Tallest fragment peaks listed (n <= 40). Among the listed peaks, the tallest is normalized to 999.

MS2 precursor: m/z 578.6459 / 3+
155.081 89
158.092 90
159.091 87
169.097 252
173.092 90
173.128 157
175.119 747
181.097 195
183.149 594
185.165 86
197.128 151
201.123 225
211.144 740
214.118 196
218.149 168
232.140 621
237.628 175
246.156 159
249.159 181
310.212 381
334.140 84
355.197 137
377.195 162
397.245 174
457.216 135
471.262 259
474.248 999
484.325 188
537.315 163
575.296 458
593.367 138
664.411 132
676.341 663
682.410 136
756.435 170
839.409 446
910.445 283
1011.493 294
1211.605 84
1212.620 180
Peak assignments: 175.119: y1; 246.156: y2; 377.195: y3; 474.248: y4; 237.628: y4 2+; 575.296: y5; 676.341: y6; 839.409: y7; 910.445: y8; 1011.493: y9; 1211.605: y11; 214.118: b3; 158.092: y1-NH3; 457.216: y4-NH3; 155.081: int(TA-H2O); 173.092: int(TA); 173.128: int(SL-CO); 183.149: int(PL-CO); 197.128: int(VP); 201.123: int(SL); 211.144: int(PL); 310.212: int(VPL); 397.245: int(PLVS)
Likeliest peptide: GGVPLVSLTAYTTPMAR - confident, 99%
PTMs: none | Elemental formula: C77H128N20O23S | Precursor mass error: -1.3 ppm | Intensity explained: 70% | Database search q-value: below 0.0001 | Protein match: 3-methyl-2-oxobutanoate hydroxymethyltransferase (panB, Q5LWP5) | Position in protein: 20-36 | Neutral mass: 1732.916 Da | Stretches of unproven order: G1-V3, P4-V6, S7-L8

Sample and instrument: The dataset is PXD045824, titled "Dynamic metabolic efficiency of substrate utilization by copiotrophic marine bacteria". The study covers Alteromonas macleodii and Ruegeria pomeroyi DSS-3. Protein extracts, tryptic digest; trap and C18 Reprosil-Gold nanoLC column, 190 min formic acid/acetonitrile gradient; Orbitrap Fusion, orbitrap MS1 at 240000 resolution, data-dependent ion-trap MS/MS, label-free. Proteins were digested with trypsin. MS/MS acquired on Orbitrap Fusion.